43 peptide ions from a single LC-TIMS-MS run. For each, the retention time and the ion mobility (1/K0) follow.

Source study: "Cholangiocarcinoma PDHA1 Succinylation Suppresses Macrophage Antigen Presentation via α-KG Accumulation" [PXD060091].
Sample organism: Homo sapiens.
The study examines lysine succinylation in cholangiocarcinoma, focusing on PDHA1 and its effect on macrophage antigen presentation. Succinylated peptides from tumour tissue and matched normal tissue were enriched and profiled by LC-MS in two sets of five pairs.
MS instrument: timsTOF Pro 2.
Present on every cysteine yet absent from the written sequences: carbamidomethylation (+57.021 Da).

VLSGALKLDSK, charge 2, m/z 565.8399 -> 1/K0 0.933, RT 19.2 min
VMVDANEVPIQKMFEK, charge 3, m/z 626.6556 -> 1/K0 0.886, RT 41.1 min
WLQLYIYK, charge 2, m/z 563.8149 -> 1/K0 0.895, RT 45.9 min
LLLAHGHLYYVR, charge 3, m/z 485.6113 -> 1/K0 0.858, RT 24.8 min
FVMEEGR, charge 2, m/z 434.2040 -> 1/K0 0.772, RT 13.5 min
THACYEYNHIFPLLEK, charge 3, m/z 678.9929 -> 1/K0 0.953, RT 37.2 min
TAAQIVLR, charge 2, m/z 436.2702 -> 1/K0 0.789, RT 19.0 min
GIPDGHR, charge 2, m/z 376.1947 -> 1/K0 0.745, RT 5.1 min
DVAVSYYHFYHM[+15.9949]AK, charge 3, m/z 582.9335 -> 1/K0 0.840, RT 24.3 min
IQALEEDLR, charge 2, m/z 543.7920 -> 1/K0 0.866, RT 20.3 min
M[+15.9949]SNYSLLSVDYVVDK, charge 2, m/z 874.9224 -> 1/K0 1.105, RT 43.8 min
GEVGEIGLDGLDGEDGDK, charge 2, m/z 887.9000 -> 1/K0 1.051, RT 31.5 min
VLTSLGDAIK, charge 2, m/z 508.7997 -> 1/K0 0.855, RT 28.1 min
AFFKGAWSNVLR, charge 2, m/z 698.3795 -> 1/K0 1.009, RT 38.2 min
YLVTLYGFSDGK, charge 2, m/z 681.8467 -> 1/K0 0.970, RT 44.4 min
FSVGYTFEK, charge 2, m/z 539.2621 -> 1/K0 0.871, RT 30.6 min
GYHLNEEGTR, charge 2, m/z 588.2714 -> 1/K0 0.898, RT 7.1 min
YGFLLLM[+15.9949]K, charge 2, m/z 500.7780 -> 1/K0 0.847, RT 43.6 min
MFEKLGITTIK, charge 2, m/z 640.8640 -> 1/K0 0.981, RT 32.0 min
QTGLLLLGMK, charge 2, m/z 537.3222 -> 1/K0 0.870, RT 44.1 min
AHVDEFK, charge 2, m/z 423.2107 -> 1/K0 0.793, RT 6.2 min
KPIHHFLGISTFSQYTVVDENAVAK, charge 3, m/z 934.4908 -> 1/K0 1.038, RT 36.1 min
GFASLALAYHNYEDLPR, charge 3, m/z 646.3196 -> 1/K0 0.925, RT 42.6 min
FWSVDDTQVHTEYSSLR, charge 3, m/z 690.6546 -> 1/K0 0.876, RT 34.3 min
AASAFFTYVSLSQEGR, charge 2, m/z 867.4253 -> 1/K0 1.089, RT 46.1 min
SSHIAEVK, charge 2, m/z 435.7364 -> 1/K0 0.812, RT 4.6 min
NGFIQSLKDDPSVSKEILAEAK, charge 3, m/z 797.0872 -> 1/K0 1.034, RT 38.4 min
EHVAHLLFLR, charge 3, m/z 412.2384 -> 1/K0 0.809, RT 28.7 min
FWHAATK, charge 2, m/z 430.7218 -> 1/K0 0.793, RT 8.6 min
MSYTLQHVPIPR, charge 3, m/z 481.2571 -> 1/K0 0.754, RT 30.4 min
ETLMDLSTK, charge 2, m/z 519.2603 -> 1/K0 0.851, RT 26.1 min
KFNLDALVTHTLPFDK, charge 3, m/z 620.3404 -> 1/K0 0.872, RT 47.5 min
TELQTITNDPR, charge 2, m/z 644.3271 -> 1/K0 0.960, RT 17.4 min
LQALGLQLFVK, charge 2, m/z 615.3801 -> 1/K0 0.943, RT 52.0 min
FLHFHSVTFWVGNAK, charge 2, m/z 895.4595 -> 1/K0 1.152, RT 40.1 min
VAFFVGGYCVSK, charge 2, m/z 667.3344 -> 1/K0 0.956, RT 39.3 min
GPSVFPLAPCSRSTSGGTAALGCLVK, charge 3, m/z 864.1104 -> 1/K0 1.093, RT 50.7 min
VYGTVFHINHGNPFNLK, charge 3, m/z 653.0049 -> 1/K0 0.885, RT 34.9 min
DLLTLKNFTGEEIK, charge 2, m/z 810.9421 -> 1/K0 1.103, RT 42.5 min
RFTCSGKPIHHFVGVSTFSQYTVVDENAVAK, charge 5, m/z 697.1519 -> 1/K0 0.896, RT 30.2 min
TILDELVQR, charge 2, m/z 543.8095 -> 1/K0 0.887, RT 41.1 min
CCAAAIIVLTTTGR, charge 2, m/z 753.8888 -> 1/K0 0.984, RT 42.6 min
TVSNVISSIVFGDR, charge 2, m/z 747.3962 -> 1/K0 1.018, RT 52.5 min